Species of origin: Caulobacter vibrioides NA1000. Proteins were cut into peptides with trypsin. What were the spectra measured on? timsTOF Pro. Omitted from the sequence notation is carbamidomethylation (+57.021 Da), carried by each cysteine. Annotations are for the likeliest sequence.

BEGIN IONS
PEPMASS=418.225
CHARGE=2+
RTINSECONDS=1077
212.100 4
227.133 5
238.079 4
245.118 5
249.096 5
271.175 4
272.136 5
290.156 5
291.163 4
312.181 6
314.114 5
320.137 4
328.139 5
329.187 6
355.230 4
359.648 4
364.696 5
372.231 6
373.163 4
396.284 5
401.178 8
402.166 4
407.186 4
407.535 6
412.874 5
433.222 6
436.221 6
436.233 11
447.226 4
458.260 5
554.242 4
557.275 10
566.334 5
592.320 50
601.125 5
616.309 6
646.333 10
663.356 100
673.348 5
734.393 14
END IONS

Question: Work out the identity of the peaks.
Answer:
  436.233 y3
  592.320 y5
  663.356 y6
  734.393 y7
  272.136 y2-17
  646.333 y6-17

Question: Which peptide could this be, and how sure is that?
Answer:
- TAAGVFNR (confidence 99%)

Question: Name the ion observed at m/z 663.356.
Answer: m/z: 663.356 | Ion: y6 | Description: the last 6 residues (AGVFNR), charge 1+

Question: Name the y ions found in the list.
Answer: y3, y5, y6 and y7.

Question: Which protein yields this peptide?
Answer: Cell division protein FtsL (ftsL, A0A0H3CB25), residues 2 to 9.

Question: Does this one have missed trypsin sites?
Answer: No missed cleavages.